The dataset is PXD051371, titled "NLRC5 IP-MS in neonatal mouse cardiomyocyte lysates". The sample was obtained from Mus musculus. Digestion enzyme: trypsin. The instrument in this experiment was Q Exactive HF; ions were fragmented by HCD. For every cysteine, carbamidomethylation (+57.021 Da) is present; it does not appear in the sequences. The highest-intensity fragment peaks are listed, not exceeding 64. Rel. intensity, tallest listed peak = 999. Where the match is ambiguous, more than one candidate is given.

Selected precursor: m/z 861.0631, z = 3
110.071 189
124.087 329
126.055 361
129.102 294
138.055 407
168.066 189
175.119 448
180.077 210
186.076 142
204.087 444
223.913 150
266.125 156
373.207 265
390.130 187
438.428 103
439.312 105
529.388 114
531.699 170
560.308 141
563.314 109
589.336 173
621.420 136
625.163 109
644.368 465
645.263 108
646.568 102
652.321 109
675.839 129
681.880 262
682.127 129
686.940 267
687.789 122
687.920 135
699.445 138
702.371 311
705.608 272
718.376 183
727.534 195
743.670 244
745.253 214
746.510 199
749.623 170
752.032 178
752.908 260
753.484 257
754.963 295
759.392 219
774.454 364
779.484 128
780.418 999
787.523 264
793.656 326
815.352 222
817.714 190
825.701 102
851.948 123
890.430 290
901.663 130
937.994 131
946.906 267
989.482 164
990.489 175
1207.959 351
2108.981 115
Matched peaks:
  175.12 y1
  589.34 y5
  718.38 y6
  890.43 y8
  989.48 y9
  266.13 b2
  652.32 b6
  110.07 immonium H
  990.49 y9 iso1
Shortlist:
1. HQGVMVGMGQKDCYVGDEAQSKR with an M+1 precursor (prob. 80%)
Measured neutral mass: 2580.167 Da (M+1 peak)